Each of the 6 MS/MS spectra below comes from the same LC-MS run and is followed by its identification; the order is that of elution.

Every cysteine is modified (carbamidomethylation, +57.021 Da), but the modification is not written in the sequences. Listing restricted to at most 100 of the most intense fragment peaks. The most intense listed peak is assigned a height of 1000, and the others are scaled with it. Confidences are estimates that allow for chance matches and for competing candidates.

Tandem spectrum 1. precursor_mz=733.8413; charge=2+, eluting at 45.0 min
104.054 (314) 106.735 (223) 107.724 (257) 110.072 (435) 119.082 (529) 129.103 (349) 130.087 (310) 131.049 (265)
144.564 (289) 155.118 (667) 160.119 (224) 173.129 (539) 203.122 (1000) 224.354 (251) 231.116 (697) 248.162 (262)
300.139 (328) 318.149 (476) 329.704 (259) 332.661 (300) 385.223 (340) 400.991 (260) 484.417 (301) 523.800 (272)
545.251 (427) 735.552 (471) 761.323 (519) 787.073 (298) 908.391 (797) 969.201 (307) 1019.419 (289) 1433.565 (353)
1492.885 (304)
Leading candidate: VMSLQFSECHTK
Confidence: confident
Formula: C62H99N17O20S2
From protein: G3BP stress granule assembly factor 2a (g3bp2a, A0A8C4F6K2)
Observed mass: 1465.668 Da
Peak labels:
| m/z | ion |
|---|---|
| 104.054 | Imm-M |
| 110.072 | Imm-H |
| 129.103 | y1-H2O |
| 130.087 | y1-NH3 |
| 203.122 | a2 |
| 231.116 | b2 |
| 248.162 | y2 |
| 300.139 | b3-H2O |
| 318.149 | b3 |
| 385.223 | y3 |
| 545.251 | y4 |
| 761.323 | y6 |
| 908.391 | y7 |
| 1019.419 | y8-NH3 |

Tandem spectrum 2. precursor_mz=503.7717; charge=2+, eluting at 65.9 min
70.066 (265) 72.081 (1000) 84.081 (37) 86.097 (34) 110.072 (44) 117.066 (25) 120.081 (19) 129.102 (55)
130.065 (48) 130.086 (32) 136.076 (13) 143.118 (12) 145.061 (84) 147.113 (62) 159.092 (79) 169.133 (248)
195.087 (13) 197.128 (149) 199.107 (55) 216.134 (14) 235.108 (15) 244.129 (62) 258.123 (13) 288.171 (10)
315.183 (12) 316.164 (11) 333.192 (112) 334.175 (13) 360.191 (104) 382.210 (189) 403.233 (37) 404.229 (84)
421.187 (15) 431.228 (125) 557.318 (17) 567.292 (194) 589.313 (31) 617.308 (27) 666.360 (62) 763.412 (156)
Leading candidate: SGVPVYAWK
Confidence: confident
Formula: C49H71N11O12
Observed mass: 1005.529 Da
Peak labels:
| m/z | ion |
|---|---|
| 70.066 | Imm-P |
| 72.081 | Imm-V |
| 84.081 | Imm-K-NH3 |
| 117.066 | a2 |
| 129.102 | y1-H2O |
| 130.086 | y1-NH3 |
| 136.076 | Imm-Y |
| 145.061 | b2 |
| 147.113 | y1 |
| 159.092 | Imm-W |
| 169.133 | int. VP-CO |
| 197.128 | int. VP |
| 216.134 | a3 |
| 235.108 | int. YA |
| 244.129 | b3 |
| 258.123 | int. AW |
| 315.183 | y2-H2O |
| 316.164 | y2-NH3 |
| 333.192 | y2 |
| 334.175 | int. VYA |
| 360.191 | int. PVY |
| 382.210 | y6 2+ |
| 404.229 | y3 |
| 421.187 | int. YAW |
| 431.228 | int. PVYA |
| 567.292 | y4 |
| 617.308 | int. PVYAW |
| 666.360 | y5 |
| 763.412 | y6 |

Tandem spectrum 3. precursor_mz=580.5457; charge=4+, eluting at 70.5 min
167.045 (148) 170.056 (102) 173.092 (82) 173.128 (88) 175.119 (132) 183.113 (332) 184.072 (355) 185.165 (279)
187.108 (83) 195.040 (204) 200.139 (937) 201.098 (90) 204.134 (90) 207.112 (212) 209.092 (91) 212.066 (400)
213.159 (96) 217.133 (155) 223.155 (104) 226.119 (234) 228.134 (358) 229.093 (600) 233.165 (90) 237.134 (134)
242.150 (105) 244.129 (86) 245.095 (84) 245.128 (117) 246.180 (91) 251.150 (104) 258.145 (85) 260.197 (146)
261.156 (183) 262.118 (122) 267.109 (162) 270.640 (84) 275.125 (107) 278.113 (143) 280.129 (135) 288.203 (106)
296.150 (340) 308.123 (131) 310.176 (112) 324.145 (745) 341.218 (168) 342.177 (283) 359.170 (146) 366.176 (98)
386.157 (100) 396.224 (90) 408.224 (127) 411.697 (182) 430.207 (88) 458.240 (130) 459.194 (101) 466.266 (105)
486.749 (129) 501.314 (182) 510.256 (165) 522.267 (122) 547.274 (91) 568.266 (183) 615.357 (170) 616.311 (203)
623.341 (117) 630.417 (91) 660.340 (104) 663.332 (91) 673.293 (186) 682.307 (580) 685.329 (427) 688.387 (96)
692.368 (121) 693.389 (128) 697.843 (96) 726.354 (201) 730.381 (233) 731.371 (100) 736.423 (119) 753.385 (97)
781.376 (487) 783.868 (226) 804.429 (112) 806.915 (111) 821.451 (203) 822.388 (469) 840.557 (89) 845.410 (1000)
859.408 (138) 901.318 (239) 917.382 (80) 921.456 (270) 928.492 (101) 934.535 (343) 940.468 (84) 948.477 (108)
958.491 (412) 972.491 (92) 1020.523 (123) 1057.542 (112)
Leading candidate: NNLVEHHIQDVVVHYNFNK
Confidence: confident
Formula: C104H155N31O30
From protein: Dolichyl-diphosphooligosaccharide--protein glycosyltransferase subunit 1 (rpn1, A0A8C4HS16)
Observed mass: 2318.154 Da
Peak labels:
| m/z | ion |
|---|---|
| 201.098 | a2 |
| 212.066 | b2-NH3 |
| 229.093 | b2 |
| 244.129 | y2-NH3 |
| 261.156 | y2 |
| 342.177 | b3 |
| 408.224 | y3 |
| 411.697 | y6 2+ |
| 522.267 | y4 |
| 685.329 | y5 |
| 806.915 | y13 2+ |
| 822.388 | y6 |
| 921.456 | y7 |
| 940.468 | b8-NH3 |
| 1020.523 | y8 |

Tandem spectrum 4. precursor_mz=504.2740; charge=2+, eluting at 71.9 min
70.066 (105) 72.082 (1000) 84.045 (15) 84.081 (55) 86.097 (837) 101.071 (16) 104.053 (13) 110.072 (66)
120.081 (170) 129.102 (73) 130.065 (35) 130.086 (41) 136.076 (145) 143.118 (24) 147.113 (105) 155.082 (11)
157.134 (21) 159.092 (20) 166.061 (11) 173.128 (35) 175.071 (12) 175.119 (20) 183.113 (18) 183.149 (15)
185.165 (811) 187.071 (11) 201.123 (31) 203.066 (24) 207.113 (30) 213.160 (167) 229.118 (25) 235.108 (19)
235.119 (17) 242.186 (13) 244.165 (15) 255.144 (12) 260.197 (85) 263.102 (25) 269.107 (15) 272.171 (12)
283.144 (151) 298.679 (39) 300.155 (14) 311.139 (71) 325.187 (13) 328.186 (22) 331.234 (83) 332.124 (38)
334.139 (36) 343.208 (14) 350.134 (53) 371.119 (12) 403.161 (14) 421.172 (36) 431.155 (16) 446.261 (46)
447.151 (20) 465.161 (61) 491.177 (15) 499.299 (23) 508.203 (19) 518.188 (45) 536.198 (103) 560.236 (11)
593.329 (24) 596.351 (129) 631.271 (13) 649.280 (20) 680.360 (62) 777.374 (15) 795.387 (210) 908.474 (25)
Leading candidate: VLDSFDAIK
Confidence: confident
Formula: C46H74N10O15
Observed mass: 1006.533 Da
Peak labels:
| m/z | ion |
|---|---|
| 72.082 | Imm-V |
| 84.081 | Imm-K-NH3 |
| 86.097 | Imm-L/I |
| 120.081 | Imm-F |
| 129.102 | y1-H2O |
| 130.086 | y1-NH3 |
| 147.113 | y1 |
| 175.071 | int. DS-CO |
| 185.165 | a2 |
| 187.071 | int. DA |
| 201.123 | int. LD-CO |
| 203.066 | int. DS |
| 207.113 | int. SF-CO |
| 213.160 | b2 |
| 229.118 | int. LD |
| 235.108 | int. SF |
| 242.186 | y2-H2O |
| 260.197 | y2 |
| 263.102 | int. FD |
| 300.155 | int. DAI |
| 328.186 | b3 |
| 331.234 | y3 |
| 332.124 | int. DSF-H2O |
| 334.139 | int. FDA |
| 350.134 | int. DSF |
| 421.172 | int. SFDA |
| 446.261 | y4 |
| 465.161 | int. DSFD |
| 593.329 | y5 |
| 680.360 | y6 |
| 777.374 | y7-H2O |
| 795.387 | y7 |
| 908.474 | y8 |

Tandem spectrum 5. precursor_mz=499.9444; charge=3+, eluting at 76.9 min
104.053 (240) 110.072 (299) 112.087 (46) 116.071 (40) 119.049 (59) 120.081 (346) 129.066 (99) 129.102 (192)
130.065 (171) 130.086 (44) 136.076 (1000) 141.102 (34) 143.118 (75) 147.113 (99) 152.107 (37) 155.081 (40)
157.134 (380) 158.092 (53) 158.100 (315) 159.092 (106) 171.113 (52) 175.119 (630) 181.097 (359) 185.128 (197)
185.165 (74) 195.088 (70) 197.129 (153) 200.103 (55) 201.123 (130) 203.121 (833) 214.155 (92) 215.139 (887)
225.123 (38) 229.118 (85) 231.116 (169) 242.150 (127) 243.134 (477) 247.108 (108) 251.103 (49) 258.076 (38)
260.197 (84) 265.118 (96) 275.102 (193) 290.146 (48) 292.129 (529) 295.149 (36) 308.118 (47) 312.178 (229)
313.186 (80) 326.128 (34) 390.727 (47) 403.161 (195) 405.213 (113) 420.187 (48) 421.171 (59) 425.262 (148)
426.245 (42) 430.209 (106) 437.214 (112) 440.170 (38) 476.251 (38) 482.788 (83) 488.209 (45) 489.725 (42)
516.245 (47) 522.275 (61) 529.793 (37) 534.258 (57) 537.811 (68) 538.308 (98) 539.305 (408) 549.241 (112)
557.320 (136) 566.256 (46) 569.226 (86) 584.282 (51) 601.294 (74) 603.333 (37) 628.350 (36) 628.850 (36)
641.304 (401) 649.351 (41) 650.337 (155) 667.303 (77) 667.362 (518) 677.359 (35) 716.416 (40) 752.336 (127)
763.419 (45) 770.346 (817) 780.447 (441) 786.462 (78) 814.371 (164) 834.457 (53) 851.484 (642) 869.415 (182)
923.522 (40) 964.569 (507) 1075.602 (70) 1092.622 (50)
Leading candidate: LEYQLALQNLHR
Confidence: confident
Formula: C67H108N20O19
From protein: ATP synthase subunit b (atp5pb, A0A8C4I1W6)
Observed mass: 1496.811 Da
Peak labels:
| m/z | ion |
|---|---|
| 110.072 | Imm-H |
| 112.087 | Imm-R-NH3 |
| 136.076 | Imm-Y |
| 157.134 | int. LA-CO |
| 158.092 | y1-NH3 |
| 175.119 | y1 |
| 185.128 | int. LA |
| 214.155 | int. QL-CO |
| 215.139 | a2 |
| 225.123 | b2-H2O |
| 242.150 | int. QL |
| 243.134 | b2 |
| 292.129 | int. YQ |
| 295.149 | y2-NH3 |
| 312.178 | y2 |
| 313.186 | int. QLA |
| 390.727 | y6 2+ |
| 403.161 | int. EYQ-H2O |
| 405.213 | int. YQL |
| 421.171 | int. EYQ |
| 425.262 | y3 |
| 426.245 | y7 2+ |
| 476.251 | int. YQLA |
| 482.788 | y8 2+ |
| 516.245 | b4-H2O |
| 522.275 | y4-NH3 |
| 534.258 | b4 |
| 538.308 | y9-NH3 2+ |
| 539.305 | y4 |
| 628.350 | y10 2+ |
| 628.850 | y10 2+ isotope |
| 650.337 | y5-NH3 |
| 667.362 | y5 |
| 763.419 | y6-NH3 |
| 780.447 | y6 |
| 834.457 | y7-NH3 |
| 851.484 | y7 |
| 964.569 | y8 |
| 1075.602 | y9-NH3 |
| 1092.622 | y9 |
Apparently also in the isolation window: MVEGFFDR, charge 2, m/z 500.73; its peaks: b2 231.116, y2 290.146, y3 437.214, y4 584.282, y5 641.304, y6 770.346, y7 869.415

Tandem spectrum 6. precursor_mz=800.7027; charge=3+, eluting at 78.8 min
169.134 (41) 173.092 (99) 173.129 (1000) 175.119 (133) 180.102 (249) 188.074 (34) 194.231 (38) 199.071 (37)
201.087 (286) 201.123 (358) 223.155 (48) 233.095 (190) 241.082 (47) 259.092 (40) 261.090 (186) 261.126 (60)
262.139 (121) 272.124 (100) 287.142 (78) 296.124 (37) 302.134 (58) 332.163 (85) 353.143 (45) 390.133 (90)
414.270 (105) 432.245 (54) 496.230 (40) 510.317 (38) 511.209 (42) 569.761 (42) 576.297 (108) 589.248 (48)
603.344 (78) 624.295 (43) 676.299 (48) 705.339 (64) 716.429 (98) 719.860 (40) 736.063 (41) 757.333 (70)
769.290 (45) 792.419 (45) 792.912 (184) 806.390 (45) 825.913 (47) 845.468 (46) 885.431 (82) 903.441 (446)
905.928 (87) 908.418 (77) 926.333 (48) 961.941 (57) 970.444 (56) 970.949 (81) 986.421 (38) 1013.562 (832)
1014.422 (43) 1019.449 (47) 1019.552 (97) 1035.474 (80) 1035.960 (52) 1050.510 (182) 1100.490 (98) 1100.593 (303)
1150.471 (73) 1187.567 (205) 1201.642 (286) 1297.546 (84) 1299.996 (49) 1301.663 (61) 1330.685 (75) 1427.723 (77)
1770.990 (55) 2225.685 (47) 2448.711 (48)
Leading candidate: SIMEECGGVHIHFPTEGSGIDK
Confidence: confident
Formula: C102H158N28O35S2
From protein: Vigilin (hdlbpa, A0A8C4IMB9)
Observed mass: 2399.086 Da
Peak labels:
| m/z | ion |
|---|---|
| 173.129 | a2 |
| 201.123 | b2 |
| 262.139 | y2 |
| 332.163 | b3 |
| 390.133 | int. MEE |
| 432.245 | y4 |
| 576.297 | y6 |
| 705.339 | y7 |
| 806.390 | y8 |
| 825.913 | y16 2+ |
| 885.431 | y9-H2O |
| 903.441 | y9 |
| 905.928 | y17 2+ |
| 961.941 | y18-NH3 2+ |
| 970.444 | y18 2+ |
| 970.949 | y18 2+ isotope |
| 1050.510 | y10 |
| 1100.490 | y20 2+ |
| 1187.567 | y11 |
Apparently also in the isolation window: AEAETSPAELSVLER, charge 2, m/z 801.40; its peaks: y1 175.119, b2 201.087, b3 272.124, b6 589.248, y5 603.344, y6 716.429, b8 757.333, y7 845.468, y9 1013.562, y10 1100.593, y11 1201.642, y12 1330.685

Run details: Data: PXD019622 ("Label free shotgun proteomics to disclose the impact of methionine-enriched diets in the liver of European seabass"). The sample is from Dicentrarchus labrax. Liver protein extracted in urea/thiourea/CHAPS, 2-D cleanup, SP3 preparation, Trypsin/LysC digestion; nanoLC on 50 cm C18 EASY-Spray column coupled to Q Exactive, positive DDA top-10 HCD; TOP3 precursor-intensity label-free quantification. Sample conditions: material: liver; time: 85 days of feeding. Proteins were subjected to digestion with trypsin. Mass spectrometer: Q Exactive.